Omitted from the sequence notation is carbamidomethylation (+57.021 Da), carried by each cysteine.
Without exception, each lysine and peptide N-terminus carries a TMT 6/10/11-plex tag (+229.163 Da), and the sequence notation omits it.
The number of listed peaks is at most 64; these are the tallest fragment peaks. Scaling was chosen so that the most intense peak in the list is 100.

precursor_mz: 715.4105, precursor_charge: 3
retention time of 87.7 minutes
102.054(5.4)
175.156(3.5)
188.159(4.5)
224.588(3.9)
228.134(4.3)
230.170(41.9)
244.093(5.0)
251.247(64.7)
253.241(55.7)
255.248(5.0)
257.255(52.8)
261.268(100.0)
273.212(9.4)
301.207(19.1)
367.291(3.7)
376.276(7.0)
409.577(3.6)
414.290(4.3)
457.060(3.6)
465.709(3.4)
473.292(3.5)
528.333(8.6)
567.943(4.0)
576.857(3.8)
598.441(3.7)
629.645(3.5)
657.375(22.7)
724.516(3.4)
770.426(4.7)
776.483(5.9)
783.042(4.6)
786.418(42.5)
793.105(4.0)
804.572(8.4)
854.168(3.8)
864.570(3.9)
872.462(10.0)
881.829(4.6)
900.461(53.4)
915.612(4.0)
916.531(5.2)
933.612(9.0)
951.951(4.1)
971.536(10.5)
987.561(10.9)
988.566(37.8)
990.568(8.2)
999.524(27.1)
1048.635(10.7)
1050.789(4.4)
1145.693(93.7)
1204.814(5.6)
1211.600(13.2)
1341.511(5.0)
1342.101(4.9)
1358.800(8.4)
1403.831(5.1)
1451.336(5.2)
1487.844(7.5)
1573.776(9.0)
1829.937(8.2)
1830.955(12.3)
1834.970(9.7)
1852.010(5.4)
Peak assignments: 376.276 y1 | 804.572 y3 | 933.612 y4 | 1048.635 y5 | 1145.693 y6 | 1358.800 y8 | 1487.844 y9 | 301.207 b1 | 414.290 b2 | 528.333 b3 | 657.375 b4 | 786.418 b5 | 900.461 b6 | 999.524 b7 | 1211.600 b9 | 273.212 a1 | 872.462 a6 | 971.536 a7 | 770.426 internal-PDEAK | 102.054 imm(E) | 230.170 whole tag
Potential peptides:
  ALNEENVPDEAKK (confidence 99%)
Formula: C85[13C]12H161N20[15N]3O30
Share of listed intensity explained: 45%
Neutral mass: 2143.210 Da
Stretches of unproven order: A11-K12

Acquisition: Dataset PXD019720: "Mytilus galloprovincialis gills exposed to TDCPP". The sample was prepared from Mytilus galloprovincialis. Recorded for this sample: run type: fraction series; material: gills; mixed conditions: control, solvent control (acetone) and TDCPP 10 µg/L at 7 and 28 days; extract: high pH reversed-phase peptide fraction; fraction: fraction 3. The digesting enzyme was trypsin. The instrument in this experiment was LTQ Orbitrap Elite.